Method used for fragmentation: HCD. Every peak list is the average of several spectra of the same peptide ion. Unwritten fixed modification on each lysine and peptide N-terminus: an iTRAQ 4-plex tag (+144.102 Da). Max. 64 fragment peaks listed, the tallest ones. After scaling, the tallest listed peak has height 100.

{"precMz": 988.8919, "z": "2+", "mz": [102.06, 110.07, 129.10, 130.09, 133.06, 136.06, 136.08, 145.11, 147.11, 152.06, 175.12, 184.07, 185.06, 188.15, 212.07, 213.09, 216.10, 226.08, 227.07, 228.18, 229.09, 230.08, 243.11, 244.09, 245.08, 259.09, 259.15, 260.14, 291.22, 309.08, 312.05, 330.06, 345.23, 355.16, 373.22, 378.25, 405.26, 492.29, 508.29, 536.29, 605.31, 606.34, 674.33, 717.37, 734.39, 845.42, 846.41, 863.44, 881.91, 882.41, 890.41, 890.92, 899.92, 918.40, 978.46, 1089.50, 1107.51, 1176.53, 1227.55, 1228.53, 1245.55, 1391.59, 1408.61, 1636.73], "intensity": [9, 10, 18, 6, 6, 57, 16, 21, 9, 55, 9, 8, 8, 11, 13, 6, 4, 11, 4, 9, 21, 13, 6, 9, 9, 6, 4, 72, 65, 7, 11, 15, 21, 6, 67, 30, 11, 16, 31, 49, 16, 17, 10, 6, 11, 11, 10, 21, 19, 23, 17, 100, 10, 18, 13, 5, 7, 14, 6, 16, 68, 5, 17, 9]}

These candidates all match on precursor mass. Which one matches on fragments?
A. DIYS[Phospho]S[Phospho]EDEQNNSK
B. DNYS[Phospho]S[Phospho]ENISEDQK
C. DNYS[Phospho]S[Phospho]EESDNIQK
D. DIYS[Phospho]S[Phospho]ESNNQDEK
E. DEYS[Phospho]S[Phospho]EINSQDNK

A

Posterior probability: 99%
Peak assignments:
291.22 → y1
378.25 → y2
492.29 → y3
606.34 → y4
734.39 → y5
863.44 → y6
978.46 → y7
1107.51 → y8
260.14 → b1
373.22 → b2
536.29 → b3
717.37 → y5-NH3
845.42 → y6-H2O
846.41 → y6-NH3
1089.50 → y8-H2O
1176.53 → y9-H3PO4
605.31 → b4-H3PO4
345.23 → a2
508.29 → a3
227.07 → internal ED-H2O
229.09 → internal NN
243.11 → internal QN
245.08 → internal ED
102.06 → imm E
136.08 → imm Y
145.11 → tag ion